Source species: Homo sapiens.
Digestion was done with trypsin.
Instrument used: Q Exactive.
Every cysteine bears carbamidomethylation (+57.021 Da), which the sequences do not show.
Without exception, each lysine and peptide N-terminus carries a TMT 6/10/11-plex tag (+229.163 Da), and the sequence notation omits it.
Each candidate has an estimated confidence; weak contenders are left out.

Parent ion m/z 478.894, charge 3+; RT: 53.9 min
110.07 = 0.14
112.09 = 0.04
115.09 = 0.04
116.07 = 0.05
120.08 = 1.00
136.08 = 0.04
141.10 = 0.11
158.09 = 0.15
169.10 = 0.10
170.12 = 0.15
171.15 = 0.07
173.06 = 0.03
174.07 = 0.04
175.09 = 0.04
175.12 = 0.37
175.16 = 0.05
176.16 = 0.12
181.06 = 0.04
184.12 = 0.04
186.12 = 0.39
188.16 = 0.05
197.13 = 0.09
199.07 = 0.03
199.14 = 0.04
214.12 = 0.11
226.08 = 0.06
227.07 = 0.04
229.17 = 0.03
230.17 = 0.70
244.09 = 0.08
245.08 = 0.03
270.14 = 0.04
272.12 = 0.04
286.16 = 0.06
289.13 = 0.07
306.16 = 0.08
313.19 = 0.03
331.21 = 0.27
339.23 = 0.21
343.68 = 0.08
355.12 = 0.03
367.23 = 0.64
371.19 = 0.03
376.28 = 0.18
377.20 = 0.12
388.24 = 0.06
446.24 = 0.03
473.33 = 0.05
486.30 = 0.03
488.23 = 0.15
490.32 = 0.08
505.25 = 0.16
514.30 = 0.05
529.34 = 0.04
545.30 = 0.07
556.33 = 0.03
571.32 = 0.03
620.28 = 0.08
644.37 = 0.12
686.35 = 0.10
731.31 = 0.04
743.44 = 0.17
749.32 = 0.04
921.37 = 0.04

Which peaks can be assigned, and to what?
ion	m/z
y1 +R	175.12
y2 +M	306.16
y3 +A	377.20
y4 +Q	505.25
y5 +D	620.28
y6 +E	749.32
y8 +GD	921.37
b1 +H	367.23
b1++	184.12
b2 +F	514.30
b3 +G	571.32
b3++	286.16
b4 +D	686.35
b4++	343.68
y1-NH3	158.09
y2-NH3	289.13
y4-NH3	488.23
y6-H2O	731.31
a1	339.23
a2	486.30
internal-GD	173.06
internal-DE-H2O	227.07
internal-DQ	244.09
internal-DE	245.08
Imm-H	110.07
Imm-R-NH3	112.09
Imm-F	120.08
tag ion	230.17

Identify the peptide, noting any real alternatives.
#1 HFGDEDQAMR [confident]